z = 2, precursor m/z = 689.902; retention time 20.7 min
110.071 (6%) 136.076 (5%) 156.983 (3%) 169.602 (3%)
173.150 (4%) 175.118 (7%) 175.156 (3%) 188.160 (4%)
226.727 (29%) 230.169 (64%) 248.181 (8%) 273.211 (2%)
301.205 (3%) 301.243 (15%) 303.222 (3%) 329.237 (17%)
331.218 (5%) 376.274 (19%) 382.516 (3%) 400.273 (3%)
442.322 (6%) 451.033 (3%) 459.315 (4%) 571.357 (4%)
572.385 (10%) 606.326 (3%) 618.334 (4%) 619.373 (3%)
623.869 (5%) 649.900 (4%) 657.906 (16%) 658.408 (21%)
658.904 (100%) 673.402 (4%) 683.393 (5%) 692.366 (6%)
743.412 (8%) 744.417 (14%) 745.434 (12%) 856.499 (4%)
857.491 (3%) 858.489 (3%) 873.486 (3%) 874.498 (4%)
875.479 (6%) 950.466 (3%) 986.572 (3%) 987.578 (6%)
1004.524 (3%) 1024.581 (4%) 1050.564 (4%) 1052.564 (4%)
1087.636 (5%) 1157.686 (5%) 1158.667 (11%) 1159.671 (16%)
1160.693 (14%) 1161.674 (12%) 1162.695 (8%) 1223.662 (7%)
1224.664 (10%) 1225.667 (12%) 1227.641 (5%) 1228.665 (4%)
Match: [+229.1629]-VIEGDLM[+15.9949]K[+229.1629] (prob. 85%)
PTMs: a TMT 6/10/11-plex tag on the N-terminus, oxidation on M7 and a TMT 6/10/11-plex tag on K8; Theoretical neutral mass: 1377.7943 Da; Intensity explained: 33%; Measured neutral mass: 1377.789 Da; Residues whose order the peaks leave open: G4-D5
Ions assigned: 230.17 cleaved tag, 301.24 a1, 329.24 b1, 376.27 y1, 442.32 b2, 459.32 y2-CH4SO, 571.36 b3, 619.37 y3-NH3, 657.91 p-CH4SO^2, 658.41 p-CH4SO^2+i, 743.41 b5, 856.50 b6, 857.49 b6+i, 858.49 b6+2i, 873.49 y6-CH4SO, 986.57 y7-CH4SO, 1050.56 y7

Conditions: The sample is from Arabidopsis thaliana. Sample conditions: material: whole seedlings. Peptides were produced with trypsin as the protease. Spectra from Q Exactive, fragmentation method HCD.